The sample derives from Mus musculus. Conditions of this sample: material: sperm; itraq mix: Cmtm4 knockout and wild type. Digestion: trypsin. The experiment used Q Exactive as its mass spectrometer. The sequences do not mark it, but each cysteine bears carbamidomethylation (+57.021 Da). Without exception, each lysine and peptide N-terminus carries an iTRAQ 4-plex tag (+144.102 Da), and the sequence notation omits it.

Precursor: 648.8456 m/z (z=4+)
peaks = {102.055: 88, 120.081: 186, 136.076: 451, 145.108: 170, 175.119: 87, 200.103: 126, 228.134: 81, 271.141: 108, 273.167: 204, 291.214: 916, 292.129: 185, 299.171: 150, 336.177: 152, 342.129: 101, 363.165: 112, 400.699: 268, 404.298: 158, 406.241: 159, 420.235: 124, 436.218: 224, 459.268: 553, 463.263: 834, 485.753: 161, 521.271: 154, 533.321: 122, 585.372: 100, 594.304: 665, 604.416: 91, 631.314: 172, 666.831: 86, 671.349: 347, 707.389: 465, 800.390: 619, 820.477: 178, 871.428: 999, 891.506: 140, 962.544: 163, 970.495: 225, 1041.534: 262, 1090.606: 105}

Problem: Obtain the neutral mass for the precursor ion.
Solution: Taking the proton mass 1.00728 off the m/z and then multiplying by 4 gives 2591.353 Da.

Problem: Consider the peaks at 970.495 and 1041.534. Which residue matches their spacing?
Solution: A residue mass of 71.037, that of alanine (A), matches the observed gap of 71.039.

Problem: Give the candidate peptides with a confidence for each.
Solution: SINPDEAVAYGAAVQAAILMGDK [almost certain, 99%]

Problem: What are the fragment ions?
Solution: immonium E (102.06), immonium Y (136.08), whole tag (145.11), internal QA (200.10), internal IN (228.13), internal QAA (271.14), y1 (291.21), internal AYG (292.13), internal AVQ (299.17), internal PDE (342.13), internal AYGA (363.17), y2 (406.24), b3 (459.27), y3 (463.26), y4 (594.30), b5 (671.35), y5 (707.39), b6 (800.39), y6 (820.48), b7 (871.43), y7 (891.51), y8 (962.54), b8 (970.50), b9 (1041.53), y9 (1090.61)